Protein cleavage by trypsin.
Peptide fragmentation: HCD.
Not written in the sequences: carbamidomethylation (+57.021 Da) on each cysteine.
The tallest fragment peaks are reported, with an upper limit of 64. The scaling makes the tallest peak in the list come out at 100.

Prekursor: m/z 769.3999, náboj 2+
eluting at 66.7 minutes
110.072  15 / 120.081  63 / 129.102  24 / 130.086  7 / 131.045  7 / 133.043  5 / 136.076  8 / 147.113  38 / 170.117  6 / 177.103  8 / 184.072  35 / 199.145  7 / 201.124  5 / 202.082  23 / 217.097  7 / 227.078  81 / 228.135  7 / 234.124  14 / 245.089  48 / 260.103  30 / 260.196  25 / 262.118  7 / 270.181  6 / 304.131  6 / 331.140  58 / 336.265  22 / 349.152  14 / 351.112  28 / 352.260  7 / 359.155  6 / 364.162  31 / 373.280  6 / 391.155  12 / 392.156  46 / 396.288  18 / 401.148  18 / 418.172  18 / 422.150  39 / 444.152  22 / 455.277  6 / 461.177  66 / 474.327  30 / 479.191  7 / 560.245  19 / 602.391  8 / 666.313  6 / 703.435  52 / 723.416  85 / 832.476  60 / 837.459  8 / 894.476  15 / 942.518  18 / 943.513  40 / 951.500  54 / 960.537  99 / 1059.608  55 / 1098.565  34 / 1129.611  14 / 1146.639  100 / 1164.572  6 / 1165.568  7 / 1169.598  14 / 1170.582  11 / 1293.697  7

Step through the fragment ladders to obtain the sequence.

Precursor at m/z 769.3999 and 2+, hence neutral mass 1536.785 Da.

From the C-terminus, the y series, with water plus one proton (19.018) as its origin:
y1 147.113: +128.095 = K
y2 260.196: +113.083 = L/I
y3 373.280: +113.084 = L/I
y4 474.327: +101.047 = T
y5 602.391: +128.064 = Q
y6 703.435: +101.044 = T
y7 832.476: +129.041 = E
y8 960.537: +128.061 = Q
y9 1059.608: +99.071 = V
y10 1146.639: +87.031 = S
y11 1293.697: +147.058 = F
Mass difference, last y ion to MH+: 244.10 = maybe M(+15.99) + P; order not shown

In the b series, reading runs from the N-terminus and begins at a proton (1.007):
b1 131.045: +130.038 = S with the terminal +43.01
b2 245.089: +114.044 = N
b3 392.156: +147.067 = F
b4 479.191: +87.035 = S

The matching sequence is [+43.0058]-SNFSVQETQTLLK, which has a calculated mass of 1536.778 Da. The steps do not tell L from I, so the letters chosen there are not shown by the ladders.

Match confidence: 99%
Annotated peaks: 1146.639 [y10]; 960.537 [y8]; 227.078 [b2-H2O]; 461.177 [b4-H2O]; 120.081 [imm. F]; 832.476 [y7]; 331.140 [NFS-H2O internal]; 1059.608 [y9]; 703.435 [y6]; 245.089 [b2]; 392.156 [b3]; 943.513 [y8-NH3]; 147.113 [y1]; 364.162 [a3]; 474.327 [y4]; 260.196 [y2]; 129.102 [y1-H2O]; 560.245 [b5-H2O]; 942.518 [y8-H2O]; 349.152 [NFS internal]; 1129.611 [y10-NH3]; 234.124 [NF-CO internal]; 602.391 [y5]; 479.191 [b4]; 131.045 [b1]; 262.118 [NF internal]; 130.086 [y1-NH3]; 1293.697 [y11]; 228.135 [VQ internal]; 359.155 [QET internal]; 373.280 [y3]